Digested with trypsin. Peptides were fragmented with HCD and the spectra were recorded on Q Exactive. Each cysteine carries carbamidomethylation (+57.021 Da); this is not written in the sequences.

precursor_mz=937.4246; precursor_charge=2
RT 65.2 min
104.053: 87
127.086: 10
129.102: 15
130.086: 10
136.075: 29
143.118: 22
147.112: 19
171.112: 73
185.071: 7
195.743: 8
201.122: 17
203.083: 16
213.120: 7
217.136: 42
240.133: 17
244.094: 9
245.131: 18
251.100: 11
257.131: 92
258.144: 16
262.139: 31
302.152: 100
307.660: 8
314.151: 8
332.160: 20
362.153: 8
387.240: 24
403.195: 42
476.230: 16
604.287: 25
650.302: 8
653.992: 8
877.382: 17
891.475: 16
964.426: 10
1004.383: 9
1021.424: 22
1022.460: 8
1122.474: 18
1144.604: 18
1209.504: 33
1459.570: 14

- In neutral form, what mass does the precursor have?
  1872.835 Da, where the mass equals 2 times (m/z − 1.00728).

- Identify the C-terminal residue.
  The residue is lysine (K).

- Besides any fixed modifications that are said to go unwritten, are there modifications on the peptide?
  No, none to report.

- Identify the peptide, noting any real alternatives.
  VAMISYSTGSSGEGADVDK
Posterior probability: 0.99

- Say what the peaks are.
  147.112: y1; 262.139: y2; 476.230: y4; 604.287: y6; 877.382: y9; 964.426: y10; 1021.424: y11; 1122.474: y12; 1209.504: y13; 171.112: b2; 302.152: b3; 129.102: y1-H2O; 130.086: y1-NH3; 143.118: a2; 201.122: IS internal; 203.083: AM internal; 217.136: MI-CO internal; 245.131: MI internal; 251.100: SY internal; 314.151: MIS-H2O internal; 332.160: MIS internal; 403.195: AMIS internal; 104.053: imm M; 136.075: imm Y

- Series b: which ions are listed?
  b2 and b3.

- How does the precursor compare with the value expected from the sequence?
  Theoretical m/z = 937.4278, thus error = -3.5 ppm.

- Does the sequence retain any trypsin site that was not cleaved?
  None were missed.